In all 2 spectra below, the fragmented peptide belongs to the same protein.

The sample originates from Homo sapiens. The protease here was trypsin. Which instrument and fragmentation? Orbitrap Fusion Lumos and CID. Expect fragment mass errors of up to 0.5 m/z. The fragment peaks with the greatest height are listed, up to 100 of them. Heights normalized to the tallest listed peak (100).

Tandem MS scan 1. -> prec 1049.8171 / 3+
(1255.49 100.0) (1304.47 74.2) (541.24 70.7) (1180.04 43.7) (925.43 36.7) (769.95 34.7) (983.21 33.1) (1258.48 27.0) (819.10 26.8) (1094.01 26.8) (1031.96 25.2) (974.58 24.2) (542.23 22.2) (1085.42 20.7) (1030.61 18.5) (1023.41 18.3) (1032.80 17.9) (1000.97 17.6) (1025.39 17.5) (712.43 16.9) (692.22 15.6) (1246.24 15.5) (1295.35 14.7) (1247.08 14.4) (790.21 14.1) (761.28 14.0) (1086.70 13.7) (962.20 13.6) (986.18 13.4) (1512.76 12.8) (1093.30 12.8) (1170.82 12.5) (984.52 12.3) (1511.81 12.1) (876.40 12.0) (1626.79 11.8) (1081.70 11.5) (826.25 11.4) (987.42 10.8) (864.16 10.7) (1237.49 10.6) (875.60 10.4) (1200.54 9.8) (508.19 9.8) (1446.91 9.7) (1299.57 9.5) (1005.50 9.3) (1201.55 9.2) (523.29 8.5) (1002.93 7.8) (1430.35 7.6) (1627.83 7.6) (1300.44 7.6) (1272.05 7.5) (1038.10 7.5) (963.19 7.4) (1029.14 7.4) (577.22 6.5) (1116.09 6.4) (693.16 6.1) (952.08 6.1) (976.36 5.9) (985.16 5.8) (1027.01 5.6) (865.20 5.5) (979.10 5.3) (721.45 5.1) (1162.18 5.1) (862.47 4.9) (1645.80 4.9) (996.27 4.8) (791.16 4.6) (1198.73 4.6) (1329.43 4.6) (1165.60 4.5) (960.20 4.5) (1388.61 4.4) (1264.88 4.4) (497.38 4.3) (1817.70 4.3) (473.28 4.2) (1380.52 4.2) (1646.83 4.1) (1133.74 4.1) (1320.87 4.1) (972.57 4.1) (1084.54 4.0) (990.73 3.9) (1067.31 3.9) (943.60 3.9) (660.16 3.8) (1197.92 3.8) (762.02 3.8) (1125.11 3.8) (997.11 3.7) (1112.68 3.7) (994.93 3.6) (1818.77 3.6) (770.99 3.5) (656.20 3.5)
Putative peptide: [TMT6plex]-YDS[Phospho]DGDK[TMT6plex]SDDLVVDVSNEDPATPR (confidence 95%)
Peak labels: b19-H3PO4++ = 1255.49 | b19++ = 1304.47 | y5 = 541.24 | y20++ = 1180.04 | b10-H3PO4++ = 769.95 | b14-H3PO4++ = 983.21 | y18++ = 1094.01 | b14++ = 1031.96 | b13++ = 974.58 | y5 M+1 = 542.23 | y10 = 1085.42 | b14-NH3++ or b14-H2O++ = 1023.41 | b9-H3PO4++ = 712.43 | b4-H3PO4 = 692.22 | b4 = 790.21 | b9++ = 761.28 | b6 = 962.20 | y9 = 986.18 | y14 M+1 = 1512.76 | y14 = 1511.81 | b12-H3PO4++ = 876.40 | y15 = 1626.79 | b15++ = 1081.70 | b11-H3PO4++ = 826.25 | b6-H3PO4 = 864.16 | y21++ or b18-H2O++ = 1237.49 | b11++ = 875.60 | y11 = 1200.54 | b2 = 508.19 | y12 = 1299.57 | y11 M+1 = 1201.55 | y5-H2O = 523.29 | y15 M+1 = 1627.83 | y12 M+1 = 1300.44 | b6 M+1 = 963.19 | b3-H3PO4 = 577.22 | b4-H3PO4 M+1 = 693.16 | b6-H3PO4 M+1 = 865.20 | b4 M+1 = 791.16 | b16++ = 1125.11 | y6 = 656.20

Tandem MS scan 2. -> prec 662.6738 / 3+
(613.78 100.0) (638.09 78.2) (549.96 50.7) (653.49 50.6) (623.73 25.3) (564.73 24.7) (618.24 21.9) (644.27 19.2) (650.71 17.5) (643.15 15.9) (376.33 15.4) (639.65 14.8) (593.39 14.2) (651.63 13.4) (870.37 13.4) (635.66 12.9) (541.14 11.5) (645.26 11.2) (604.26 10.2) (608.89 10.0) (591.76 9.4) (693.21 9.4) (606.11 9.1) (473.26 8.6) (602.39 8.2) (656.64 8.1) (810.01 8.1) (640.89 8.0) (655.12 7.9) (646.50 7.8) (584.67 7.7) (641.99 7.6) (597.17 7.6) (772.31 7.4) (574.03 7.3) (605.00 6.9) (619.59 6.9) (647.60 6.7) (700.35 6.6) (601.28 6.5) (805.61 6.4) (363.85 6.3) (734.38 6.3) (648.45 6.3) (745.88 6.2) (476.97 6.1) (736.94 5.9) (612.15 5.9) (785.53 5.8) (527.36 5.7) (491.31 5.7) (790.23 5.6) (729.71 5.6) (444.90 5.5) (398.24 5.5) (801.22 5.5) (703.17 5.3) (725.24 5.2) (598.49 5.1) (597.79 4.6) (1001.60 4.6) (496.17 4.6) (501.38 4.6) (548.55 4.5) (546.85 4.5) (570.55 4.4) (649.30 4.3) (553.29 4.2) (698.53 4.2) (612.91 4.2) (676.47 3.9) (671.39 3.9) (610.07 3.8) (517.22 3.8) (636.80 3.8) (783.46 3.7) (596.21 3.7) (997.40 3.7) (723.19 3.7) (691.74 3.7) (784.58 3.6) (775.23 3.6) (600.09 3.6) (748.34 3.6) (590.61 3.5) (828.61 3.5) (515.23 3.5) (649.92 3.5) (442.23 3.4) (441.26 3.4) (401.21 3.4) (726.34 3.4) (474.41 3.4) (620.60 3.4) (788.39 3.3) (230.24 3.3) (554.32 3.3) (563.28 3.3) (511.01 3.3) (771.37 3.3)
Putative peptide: [TMT6plex]-VS[Phospho]PAHSPPENGLDK[TMT6plex] (confidence 95%)
Peak labels: y8++ = 549.96 | b11-H3PO4++ = 643.15 | y1 = 376.33 | b3 or y9++ = 593.39 | b6-H2O = 870.37 | y3 = 604.26 | y2-H2O = 473.26 | y2 = 491.31 | y7 = 1001.60

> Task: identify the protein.
Transducin-like enhancer protein 3 (TLE3, Q04726).

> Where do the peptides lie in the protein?
YDSDGDKSDDLVVDVSNEDPATPR (238-261), VSPAHSPPENGLDK (262-275).

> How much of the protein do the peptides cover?
covered=38; length=772 residues; coverage=5%